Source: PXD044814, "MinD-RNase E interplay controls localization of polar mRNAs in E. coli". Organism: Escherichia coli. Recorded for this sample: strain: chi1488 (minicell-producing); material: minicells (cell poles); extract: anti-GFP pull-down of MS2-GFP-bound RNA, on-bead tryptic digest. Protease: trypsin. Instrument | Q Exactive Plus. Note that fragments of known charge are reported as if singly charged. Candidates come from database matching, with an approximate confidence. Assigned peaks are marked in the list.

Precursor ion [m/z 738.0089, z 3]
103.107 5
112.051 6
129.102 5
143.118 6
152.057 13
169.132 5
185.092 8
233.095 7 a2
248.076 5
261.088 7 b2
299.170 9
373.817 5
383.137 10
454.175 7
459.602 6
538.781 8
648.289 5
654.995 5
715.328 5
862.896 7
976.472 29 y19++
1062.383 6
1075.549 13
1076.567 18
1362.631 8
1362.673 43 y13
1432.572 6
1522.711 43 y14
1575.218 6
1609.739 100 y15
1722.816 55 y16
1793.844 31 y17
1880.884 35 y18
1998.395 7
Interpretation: EMASALSC(cam)PVGFKNGTDGNTR
Match probability: 90%
Modifications: carbamidomethylation on C8; Elemental formula: C90H146N28O33S2; Calculated mass: 2211.0049 Da; Error: +0.0 ppm; Backbone bonds with an ion: 7 of 20; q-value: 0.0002; Taxon: Escherichia coli; Order not shown by the fragments: E1-M2, P9-R21